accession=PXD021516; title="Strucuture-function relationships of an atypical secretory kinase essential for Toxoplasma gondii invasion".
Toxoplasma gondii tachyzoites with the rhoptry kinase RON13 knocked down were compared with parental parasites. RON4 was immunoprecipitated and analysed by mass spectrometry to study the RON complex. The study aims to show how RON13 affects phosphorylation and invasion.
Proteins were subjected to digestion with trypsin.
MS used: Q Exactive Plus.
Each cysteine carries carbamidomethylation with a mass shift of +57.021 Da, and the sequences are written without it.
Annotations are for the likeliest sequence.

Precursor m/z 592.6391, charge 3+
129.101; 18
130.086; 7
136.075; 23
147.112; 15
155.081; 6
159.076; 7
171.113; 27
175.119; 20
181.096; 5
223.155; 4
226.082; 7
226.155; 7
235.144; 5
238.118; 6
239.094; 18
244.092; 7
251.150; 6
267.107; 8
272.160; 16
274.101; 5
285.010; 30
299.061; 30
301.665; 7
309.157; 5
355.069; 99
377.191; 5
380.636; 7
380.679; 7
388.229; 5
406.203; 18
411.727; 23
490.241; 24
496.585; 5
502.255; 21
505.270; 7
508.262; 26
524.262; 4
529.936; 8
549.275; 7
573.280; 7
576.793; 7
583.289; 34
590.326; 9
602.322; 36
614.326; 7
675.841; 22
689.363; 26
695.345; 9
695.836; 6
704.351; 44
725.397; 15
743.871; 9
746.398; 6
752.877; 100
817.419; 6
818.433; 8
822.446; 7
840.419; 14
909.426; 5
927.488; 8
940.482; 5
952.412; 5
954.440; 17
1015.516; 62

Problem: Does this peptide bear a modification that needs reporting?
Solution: No, none.

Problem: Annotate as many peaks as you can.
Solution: int. PG = 155.081; int. GT = 159.076; b2 = 171.113; y1 = 175.119; b3 = 272.160; y6 2+ = 301.665; y4 = 406.203; int. PGPTH = 490.241; y15 3+ = 502.255; y5 = 505.270; y10 2+ = 508.262; y11 2+ = 576.793; y6 = 602.322; y13 2+ = 675.841; y7 = 689.363; y14-H2O 2+ = 695.345; y14-NH3 2+ = 695.836; y14 2+ = 704.351; y15-H2O 2+ = 743.871; y15 2+ = 752.877; y8 = 817.419; y10 = 1015.516

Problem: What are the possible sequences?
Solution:
  LGTPGPTHPTQSPVSGSR, firm, 99%